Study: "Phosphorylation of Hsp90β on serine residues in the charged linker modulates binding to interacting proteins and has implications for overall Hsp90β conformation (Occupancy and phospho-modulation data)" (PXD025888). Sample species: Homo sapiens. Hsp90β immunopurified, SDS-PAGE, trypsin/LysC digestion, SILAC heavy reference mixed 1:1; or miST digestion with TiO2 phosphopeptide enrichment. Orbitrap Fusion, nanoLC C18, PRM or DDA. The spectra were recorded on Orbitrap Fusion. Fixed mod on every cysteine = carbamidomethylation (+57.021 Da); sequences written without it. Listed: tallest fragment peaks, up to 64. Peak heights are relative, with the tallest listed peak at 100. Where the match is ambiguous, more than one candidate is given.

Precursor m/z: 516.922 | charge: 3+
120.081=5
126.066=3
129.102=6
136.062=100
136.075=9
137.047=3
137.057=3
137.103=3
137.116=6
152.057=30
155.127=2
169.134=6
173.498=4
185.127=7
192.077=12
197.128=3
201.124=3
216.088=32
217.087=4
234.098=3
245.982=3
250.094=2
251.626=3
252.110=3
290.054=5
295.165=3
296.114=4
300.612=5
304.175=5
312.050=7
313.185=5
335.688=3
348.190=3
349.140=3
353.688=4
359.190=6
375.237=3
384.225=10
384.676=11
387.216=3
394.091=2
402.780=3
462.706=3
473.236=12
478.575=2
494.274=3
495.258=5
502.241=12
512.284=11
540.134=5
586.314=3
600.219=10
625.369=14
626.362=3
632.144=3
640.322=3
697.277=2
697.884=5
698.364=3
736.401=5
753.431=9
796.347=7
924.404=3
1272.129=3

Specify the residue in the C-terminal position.
Arginine, written R.

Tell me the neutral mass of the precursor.
It is 1547.744 Da, since (m/z − 1.00728) × 3 gives that value.

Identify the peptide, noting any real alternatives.
* R(+10.01)HT(+79.97)DPVQLQAAGR(+10.01), probability 0.99

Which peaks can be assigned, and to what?
185.127 (y(1)); 313.185 (y(3)); 384.225 (y(4)); 512.284 (y(5)); 625.369 (y(6)); 753.431 (y(7)); 304.175 (b(2)); 600.219 (b(4)); 300.612 (b(4)(2+)); 697.277 (b(5)); 349.140 (b(5)(2+)); 796.347 (b(6)); 924.404 (b(7)); 462.706 (b(7)(2+)); 495.258 (y(5)-NH3); 736.401 (y(7)-NH3); 387.216 (b(3)-H3PO4); 234.098 (b(3)-H2O(2+)); 502.241 (b(4)-H3PO4); 251.626 (b(4)-H3PO4(2+)); 698.364 (b(6)-H3PO4); 626.362 (y(6)+i)